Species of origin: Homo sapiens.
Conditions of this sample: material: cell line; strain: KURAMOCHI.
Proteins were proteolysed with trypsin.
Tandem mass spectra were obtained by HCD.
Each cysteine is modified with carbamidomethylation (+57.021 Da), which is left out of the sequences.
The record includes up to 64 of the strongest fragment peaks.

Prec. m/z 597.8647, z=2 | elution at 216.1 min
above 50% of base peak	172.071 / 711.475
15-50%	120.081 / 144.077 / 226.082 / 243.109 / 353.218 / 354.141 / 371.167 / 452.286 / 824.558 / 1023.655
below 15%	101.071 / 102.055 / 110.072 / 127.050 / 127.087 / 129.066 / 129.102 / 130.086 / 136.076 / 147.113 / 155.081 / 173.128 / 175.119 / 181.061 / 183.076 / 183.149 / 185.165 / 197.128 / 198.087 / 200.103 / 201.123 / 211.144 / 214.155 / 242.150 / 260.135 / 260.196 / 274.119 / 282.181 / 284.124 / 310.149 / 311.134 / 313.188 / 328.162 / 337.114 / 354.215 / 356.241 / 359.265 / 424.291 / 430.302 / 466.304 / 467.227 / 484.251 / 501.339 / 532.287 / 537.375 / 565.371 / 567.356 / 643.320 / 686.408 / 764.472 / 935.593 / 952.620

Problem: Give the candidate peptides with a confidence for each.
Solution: (carb)-QAQIPLAAVIK
Chance of being right: 99%

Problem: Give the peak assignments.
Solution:
101.071 Q immonium
129.102 y1-H2O
130.086 y1-NH3
144.077 a1
147.113 y1
172.071 b1
183.149 internal IP-CO
200.103 internal AQ
211.144 internal IP
214.155 internal QI-CO
226.082 b2-NH3
242.150 internal QI
243.109 b2
260.196 y2
282.181 internal PLA
313.188 internal AQI
353.218 internal PLAA
354.141 b3-NH3
356.241 y7²⁺
359.265 y3
371.167 b3
430.302 y4
452.286 internal QIPL
467.227 b4-NH3
484.251 b4
501.339 y5
565.371 internal PLAAVI
711.475 y7
824.558 y8
935.593 y9-NH3
952.620 y9
1023.655 y10

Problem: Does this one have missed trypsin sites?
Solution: The peptide contains none.

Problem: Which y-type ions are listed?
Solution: y1, y2, y3, y4, y5, y7, y8, y9 and y10.

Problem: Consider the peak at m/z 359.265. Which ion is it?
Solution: m/z 359.265 represents y3, namely the last 3 residues (VIK), charge 1+.

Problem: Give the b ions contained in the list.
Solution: b1, b2, b3 and b4.